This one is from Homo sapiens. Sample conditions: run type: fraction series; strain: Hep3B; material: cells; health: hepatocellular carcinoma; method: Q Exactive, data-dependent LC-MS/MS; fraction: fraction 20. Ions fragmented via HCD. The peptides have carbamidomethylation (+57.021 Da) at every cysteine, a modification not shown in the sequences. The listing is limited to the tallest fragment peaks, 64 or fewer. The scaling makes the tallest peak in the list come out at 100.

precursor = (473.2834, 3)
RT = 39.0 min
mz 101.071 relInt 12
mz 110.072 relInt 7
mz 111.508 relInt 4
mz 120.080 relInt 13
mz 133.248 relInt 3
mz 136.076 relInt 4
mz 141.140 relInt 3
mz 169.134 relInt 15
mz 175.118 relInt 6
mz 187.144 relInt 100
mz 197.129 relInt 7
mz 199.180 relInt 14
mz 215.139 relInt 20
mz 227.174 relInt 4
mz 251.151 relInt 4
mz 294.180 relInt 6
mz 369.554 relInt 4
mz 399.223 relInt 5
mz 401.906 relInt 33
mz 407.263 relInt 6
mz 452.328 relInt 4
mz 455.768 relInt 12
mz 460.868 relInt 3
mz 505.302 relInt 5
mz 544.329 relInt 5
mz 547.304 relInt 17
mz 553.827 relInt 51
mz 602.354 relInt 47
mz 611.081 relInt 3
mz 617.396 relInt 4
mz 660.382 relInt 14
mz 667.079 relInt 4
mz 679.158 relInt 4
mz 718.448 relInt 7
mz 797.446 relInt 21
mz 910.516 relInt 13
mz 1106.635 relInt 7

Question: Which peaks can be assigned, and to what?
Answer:
Imm-Q	101.07
Imm-H	110.07
y1	175.12
a2	187.14
b2-18	197.13
b2	215.14
LH internal	251.15
b3-18	294.18
y9(3+)	369.55
y6(2+)	399.22
y10(3+)	401.91
LPPV internal	407.26
y7(2+)	455.77
y8(2+)	505.30
y4	547.30
y9(2+)	553.83
y10(2+)	602.35
y5	660.38
y6	797.45
y7	910.52
y9	1106.64

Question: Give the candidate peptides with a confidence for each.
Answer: TLPPVLHLQLMR (99%)